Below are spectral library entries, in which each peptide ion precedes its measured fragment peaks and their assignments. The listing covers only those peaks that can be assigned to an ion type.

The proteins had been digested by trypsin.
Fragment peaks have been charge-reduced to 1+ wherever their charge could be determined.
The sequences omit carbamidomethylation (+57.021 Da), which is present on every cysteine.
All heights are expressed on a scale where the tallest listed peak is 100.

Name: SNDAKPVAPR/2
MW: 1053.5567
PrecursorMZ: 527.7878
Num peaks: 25
141.1022 2 int. AP-CO
169.0972 2 int. AP
169.1330 2 int. PV-CO
171.1130 2 int. VA
175.1191 7 y1
185.0562 2 b2-NH3
197.1287 3 int. PV
200.1391 7 int. AK
202.0820 9 b2
255.1441 4 y2-NH3
272.1719 4 y2
300.0817 4 b3-NH3
315.1658 3 int. DAK
317.1089 27 b3
326.1799 2 y3-NH3
343.2079 4 y3
371.1198 3 b4-NH3
388.1464 7 b4
442.2779 2 y4
522.3035 2 y5-NH3
539.3306 100 y5
667.4244 18 y6
738.4658 10 y7
853.4896 11 y8
1054.5638 43 precursor
Estimated confidence: very strong, 99%